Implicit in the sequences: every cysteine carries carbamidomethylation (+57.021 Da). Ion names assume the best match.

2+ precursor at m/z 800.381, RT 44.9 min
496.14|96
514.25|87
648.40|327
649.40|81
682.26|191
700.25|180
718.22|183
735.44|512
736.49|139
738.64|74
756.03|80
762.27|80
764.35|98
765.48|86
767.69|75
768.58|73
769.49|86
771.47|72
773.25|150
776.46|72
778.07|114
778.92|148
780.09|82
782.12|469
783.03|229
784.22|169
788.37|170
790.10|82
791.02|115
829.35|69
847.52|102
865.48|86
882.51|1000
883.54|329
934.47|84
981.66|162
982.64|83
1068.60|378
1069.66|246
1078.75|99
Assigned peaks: 648.40 y6, 735.44 y7 +S, 882.51 y8 +F, 981.66 y9 +V, 1068.60 y10 +S, 718.22 b7, 514.25 b5-H2O, 700.25 b7-H2O, 934.47 b9-H2O, 865.48 b8 or y8-NH3, 649.40 y6 isotope, 736.49 y7 isotope, 883.54 y8 isotope, 982.64 y9 isotope, 1069.66 y10 isotope
Likeliest peptide: EEDSASVFSPSFGLK (confidence 0.90)
Calculated monoisotopic mass: 1598.7464 Da; Matched intensity: 56%; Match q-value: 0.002; From protein: DNA topoisomerase 2-beta (TOP2B, Q02880); Position in protein: 1468-1482; Order taken from the database: E1-A5, P10-K15

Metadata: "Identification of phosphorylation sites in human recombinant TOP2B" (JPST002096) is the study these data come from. Sample source (organism): Homo sapiens. Conditions of this sample: strain: HEK293 (protein source); material: recombinant deubiquitinated TOP2B protein, gel band; method: nano C18 LC-MS/MS, LTQ-Orbitrap Velos Pro, CID top-10. The proteins were cleaved with trypsin. Which fragmentation method? CID. Fragments were measured at unit resolution, so match them within 0.5 m/z.